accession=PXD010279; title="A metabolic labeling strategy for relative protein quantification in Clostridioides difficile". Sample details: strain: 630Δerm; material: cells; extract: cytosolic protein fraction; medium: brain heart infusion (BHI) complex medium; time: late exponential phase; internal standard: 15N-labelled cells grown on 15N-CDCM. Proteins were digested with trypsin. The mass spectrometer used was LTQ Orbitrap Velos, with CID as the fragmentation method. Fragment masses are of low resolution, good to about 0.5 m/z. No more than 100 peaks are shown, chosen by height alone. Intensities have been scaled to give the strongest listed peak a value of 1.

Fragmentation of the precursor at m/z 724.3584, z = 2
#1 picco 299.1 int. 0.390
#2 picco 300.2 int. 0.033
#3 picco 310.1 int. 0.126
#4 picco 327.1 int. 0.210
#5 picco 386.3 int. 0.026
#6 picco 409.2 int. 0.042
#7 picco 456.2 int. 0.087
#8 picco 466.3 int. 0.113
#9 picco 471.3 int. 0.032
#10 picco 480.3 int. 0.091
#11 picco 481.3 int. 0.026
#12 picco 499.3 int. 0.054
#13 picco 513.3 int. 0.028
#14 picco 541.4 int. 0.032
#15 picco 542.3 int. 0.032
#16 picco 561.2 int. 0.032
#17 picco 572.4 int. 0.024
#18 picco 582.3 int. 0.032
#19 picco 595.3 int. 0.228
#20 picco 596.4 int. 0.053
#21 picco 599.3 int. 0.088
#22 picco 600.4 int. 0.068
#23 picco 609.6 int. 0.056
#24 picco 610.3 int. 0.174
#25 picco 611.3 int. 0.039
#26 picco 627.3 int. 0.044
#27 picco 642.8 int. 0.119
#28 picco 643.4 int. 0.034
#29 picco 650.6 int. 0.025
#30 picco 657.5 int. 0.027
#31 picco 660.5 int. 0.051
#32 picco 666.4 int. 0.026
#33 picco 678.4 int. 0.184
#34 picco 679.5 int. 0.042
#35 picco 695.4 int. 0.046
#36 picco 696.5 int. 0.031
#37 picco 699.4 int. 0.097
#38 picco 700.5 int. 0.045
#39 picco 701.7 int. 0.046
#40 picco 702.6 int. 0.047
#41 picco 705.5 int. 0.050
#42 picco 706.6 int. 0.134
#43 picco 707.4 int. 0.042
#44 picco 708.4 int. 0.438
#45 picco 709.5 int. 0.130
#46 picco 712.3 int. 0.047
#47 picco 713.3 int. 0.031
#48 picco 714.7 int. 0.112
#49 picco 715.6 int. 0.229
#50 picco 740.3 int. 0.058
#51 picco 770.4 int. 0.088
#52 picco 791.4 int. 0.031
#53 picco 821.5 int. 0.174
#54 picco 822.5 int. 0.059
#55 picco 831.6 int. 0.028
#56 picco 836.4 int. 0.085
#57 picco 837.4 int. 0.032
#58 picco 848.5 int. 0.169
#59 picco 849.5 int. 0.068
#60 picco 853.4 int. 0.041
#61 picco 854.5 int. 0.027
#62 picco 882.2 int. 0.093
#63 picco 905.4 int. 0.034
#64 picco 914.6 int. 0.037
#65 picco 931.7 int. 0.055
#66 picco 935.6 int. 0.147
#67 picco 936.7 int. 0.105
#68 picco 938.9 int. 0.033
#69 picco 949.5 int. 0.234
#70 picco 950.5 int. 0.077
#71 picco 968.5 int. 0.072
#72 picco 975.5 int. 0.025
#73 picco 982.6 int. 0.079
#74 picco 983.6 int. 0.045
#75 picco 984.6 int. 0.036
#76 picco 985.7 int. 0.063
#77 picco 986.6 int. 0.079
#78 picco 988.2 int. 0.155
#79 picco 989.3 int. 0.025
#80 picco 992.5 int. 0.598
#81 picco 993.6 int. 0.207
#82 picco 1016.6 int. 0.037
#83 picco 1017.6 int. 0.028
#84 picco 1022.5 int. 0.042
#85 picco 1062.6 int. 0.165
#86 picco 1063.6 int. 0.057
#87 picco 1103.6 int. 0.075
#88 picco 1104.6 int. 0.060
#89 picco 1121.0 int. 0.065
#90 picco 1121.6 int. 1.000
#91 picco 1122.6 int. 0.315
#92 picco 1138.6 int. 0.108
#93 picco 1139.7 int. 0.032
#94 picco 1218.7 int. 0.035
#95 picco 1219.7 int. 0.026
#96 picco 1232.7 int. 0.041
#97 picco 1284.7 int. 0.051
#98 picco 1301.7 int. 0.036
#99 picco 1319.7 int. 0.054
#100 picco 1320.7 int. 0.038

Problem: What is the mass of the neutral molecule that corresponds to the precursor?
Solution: First m/z − 1.00728, then × 2: 1446.702 Da.

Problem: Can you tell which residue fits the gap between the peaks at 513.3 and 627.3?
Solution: Measured gap 114.0 versus residue mass 114.0: a match to asparagine (N).

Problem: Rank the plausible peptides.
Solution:
1. YYEGNLLDAVYK	99%

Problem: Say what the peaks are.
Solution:
310.1,y2
409.2,y3
480.3,y4
595.3,y5
708.4,y6
821.5,y7
935.6,y8
992.5,y9
1121.6,y10
642.8,y11^2
327.1,b2
456.2,b3
513.3,b4
627.3,b5
740.3,b6
853.4,b7
968.5,b8
1138.6,b10
1301.7,b11
975.5,y9-17
1103.6,y10-18
610.3,b5-17
836.4,b7-17
1022.5,b9-17
299.1,a2
599.3,a5
715.6,precursor-18^2
481.3,y4+i
596.4,y5+i
611.3,b5-17+i
709.5,y6+i
822.5,y7+i
837.4,b7-17+i
854.5,b7+i
936.7,y8+i
993.6,y9+i
1122.6,y10+i
1139.7,b10+i